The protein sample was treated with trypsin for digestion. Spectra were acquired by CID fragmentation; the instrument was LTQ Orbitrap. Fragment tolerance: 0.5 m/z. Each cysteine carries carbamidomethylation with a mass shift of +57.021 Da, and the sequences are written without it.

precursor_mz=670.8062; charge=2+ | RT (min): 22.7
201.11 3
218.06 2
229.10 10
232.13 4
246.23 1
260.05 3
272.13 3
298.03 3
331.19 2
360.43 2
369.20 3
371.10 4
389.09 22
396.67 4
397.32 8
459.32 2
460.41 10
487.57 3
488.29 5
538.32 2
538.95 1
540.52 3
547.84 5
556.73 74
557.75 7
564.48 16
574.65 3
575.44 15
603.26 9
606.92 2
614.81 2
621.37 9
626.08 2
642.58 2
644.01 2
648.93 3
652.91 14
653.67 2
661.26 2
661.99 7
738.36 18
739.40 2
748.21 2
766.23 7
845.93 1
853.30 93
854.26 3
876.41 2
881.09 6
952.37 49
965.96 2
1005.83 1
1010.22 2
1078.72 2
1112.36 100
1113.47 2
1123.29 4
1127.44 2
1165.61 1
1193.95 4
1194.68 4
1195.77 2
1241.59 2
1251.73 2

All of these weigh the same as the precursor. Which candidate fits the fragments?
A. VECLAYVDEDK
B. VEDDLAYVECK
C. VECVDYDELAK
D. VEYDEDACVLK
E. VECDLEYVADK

Option: C; peptide: VECVDYDELAK. The counts of b and y ions that match are 8 for A, 7 for B, 21 for C, 7 for D and 9 for E.

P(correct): 99%
Matched peaks:
m/z 218.06: y2
m/z 331.19: y3
m/z 460.41: y4
m/z 575.44: y5
m/z 738.36: y6
m/z 853.30: y7
m/z 952.37: y8
m/z 1112.36: y9
m/z 556.73: y9^2
m/z 621.37: y10^2
m/z 229.10: b2
m/z 389.09: b3
m/z 488.29: b4
m/z 603.26: b5
m/z 766.23: b6
m/z 881.09: b7
m/z 1123.29: b9
m/z 1194.68: b10
m/z 371.10: b3-H2O
m/z 739.40: y6 iso1
m/z 854.26: y7 iso1
m/z 1113.47: y9 iso1
m/z 1195.77: b10 iso1